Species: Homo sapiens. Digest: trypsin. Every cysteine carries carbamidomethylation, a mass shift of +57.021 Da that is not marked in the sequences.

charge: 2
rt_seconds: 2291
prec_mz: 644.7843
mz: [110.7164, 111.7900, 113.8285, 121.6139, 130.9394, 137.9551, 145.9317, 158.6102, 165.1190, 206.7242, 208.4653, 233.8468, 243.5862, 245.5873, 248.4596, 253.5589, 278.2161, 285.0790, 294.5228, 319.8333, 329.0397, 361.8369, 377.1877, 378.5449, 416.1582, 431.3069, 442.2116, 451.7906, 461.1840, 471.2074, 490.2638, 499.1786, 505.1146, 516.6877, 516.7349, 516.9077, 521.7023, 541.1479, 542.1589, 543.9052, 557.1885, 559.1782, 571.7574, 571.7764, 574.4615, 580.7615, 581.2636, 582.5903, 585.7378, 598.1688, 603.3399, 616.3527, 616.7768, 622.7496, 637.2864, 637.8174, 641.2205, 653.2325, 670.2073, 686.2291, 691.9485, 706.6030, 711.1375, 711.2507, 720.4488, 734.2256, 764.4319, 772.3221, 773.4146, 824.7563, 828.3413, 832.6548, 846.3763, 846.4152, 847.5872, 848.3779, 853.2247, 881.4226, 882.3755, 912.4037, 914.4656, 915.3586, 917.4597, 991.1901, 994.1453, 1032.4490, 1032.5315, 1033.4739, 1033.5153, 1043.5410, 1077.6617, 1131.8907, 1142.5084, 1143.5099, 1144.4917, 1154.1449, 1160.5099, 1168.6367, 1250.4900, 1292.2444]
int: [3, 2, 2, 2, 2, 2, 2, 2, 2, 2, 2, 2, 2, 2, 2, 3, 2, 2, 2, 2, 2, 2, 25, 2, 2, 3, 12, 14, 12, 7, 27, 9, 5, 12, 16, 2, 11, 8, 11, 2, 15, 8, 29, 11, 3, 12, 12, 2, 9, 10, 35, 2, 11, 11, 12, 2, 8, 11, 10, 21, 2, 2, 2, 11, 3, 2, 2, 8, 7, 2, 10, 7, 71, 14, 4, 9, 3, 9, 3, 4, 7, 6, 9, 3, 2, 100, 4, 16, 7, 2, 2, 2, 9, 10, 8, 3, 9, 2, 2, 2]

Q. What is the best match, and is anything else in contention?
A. GAQWY[Phospho]LIDSR (90%)

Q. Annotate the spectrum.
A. 490.2638 = y4 | 603.3399 = y5 | 846.3763 = y6 | 1032.4490 = y7 | 516.7349 = y7++ | 1160.5099 = y8 | 580.7615 = y8++ | 686.2291 = b5 | 912.4037 = b7 | 1142.5084 = y8-H2O | 1143.5099 = y8-NH3 | 571.7574 = y8-H2O++ | 581.2636 = y8++ M+1

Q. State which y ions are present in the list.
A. y4, y5, y6, y7 and y8.